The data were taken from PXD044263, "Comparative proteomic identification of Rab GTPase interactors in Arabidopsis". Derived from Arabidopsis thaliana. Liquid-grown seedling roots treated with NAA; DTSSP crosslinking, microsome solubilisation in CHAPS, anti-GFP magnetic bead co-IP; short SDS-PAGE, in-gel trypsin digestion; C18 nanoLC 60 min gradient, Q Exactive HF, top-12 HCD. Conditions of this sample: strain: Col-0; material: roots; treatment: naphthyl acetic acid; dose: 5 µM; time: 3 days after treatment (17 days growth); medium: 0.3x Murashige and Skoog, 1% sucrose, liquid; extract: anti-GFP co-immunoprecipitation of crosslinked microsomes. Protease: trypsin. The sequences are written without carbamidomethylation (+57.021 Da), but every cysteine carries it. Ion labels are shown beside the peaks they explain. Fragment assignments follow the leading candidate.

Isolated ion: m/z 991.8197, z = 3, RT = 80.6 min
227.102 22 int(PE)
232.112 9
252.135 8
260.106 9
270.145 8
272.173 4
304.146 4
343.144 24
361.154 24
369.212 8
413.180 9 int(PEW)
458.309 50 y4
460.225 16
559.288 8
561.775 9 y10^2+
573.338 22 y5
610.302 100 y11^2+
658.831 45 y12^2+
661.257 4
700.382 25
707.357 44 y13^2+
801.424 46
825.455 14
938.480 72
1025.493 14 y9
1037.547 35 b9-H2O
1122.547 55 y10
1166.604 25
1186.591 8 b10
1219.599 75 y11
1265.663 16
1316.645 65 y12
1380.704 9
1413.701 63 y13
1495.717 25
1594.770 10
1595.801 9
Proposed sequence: KVPEWLNSTMWSTPPPPSSYDDGLLR
Probability correct: 90%
Modifications: none | Theoretical neutral mass: 2972.4378 Da | Precursor error: -0.2 ppm | Intensity explained: 62% | Bonds covered: 8 of 25